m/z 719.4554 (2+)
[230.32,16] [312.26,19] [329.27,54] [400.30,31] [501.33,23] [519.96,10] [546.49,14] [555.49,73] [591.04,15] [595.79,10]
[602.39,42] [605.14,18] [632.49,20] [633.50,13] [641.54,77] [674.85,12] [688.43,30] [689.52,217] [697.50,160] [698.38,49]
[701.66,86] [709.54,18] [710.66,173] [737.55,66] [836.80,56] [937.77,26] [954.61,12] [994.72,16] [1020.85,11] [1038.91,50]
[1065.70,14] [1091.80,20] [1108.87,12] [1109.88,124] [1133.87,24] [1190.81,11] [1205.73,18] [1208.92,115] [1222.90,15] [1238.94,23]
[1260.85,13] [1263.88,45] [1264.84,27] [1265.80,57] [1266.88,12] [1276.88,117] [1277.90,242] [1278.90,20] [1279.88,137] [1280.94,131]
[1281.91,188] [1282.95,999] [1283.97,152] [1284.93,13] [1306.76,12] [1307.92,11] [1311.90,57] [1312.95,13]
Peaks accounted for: 329.27 [y3], 400.30 [y4], 501.33 [y5], 555.49 [b5 2+], 602.39 [y6], 701.66 [y7], 710.66 [precursor-H2O 2+], 737.55 [b1], 836.80 [b2], 937.77 [b3], 1038.91 [b4], 1109.88 [b5], 1263.88 [b7], 1264.84 [b7 13C]
Candidate: (tmtpro)-K(tmtpro)VTTAPGR
Confidence in the match: near certain, 99%
Alternatives: nothing close
Calculated monoisotopic mass: 1436.8960 Da | Matched intensity: 22% | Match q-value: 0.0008 | Residues the ladder does not order: P6-G7

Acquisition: The material is from Mus musculus. Sample conditions: material: retina; mixed conditions: nine mouse strains at 4, 12 and 18 months, both sexes, plus pooled carrier channel. The protease used was trypsin. Instrument: Orbitrap Eclipse, CID. Fragment m/z values are accurate only to about 0.5.